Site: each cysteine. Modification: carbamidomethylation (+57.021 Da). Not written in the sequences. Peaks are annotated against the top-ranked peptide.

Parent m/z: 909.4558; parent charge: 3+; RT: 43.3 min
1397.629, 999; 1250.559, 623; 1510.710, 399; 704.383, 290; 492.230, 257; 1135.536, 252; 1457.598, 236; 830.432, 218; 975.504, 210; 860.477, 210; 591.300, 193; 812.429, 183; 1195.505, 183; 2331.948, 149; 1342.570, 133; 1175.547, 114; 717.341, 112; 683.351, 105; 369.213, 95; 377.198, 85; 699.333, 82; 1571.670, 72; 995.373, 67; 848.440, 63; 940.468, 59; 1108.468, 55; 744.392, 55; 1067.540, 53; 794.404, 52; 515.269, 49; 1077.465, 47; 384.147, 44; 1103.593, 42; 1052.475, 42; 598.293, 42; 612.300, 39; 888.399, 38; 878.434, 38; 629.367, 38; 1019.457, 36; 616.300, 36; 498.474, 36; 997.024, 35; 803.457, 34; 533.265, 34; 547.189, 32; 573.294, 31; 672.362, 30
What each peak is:
377.198 → y3+
492.230 → y4+
591.300 → y5+
704.383 → y6+
803.457 → y7+
860.477 → y8+
975.504 → y9+
1135.536 → y10+
1250.559 → y11+
1397.629 → y12+
1510.710 → y13+
533.265 → b6+
848.440 → b9+
573.294 → y5-H2O+
616.300 → b7-H2O+
717.341 → b8-H2O+
830.432 → b9-H2O+
369.213 → LPSA internal
629.367 → PSALLF internal
Candidates, best first:
1. SASSSLTTLPSALLFDCDGVLVDTEK (99%)
Modifications: only the fixed ones | Chemical formula: C117H192N28O44S | Mass error: +3.2 ppm | Backbone bonds with an ion: 13 of 25 | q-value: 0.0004 | Residues the ladder does not order: S1-L6, T7-L9, P10-L13, T24-K26

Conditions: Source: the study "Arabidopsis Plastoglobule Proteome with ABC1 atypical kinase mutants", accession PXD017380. Biological source: Arabidopsis thaliana. Proteins were subjected to digestion with trypsin. The mass spectrometer used for acquisition was Q Exactive.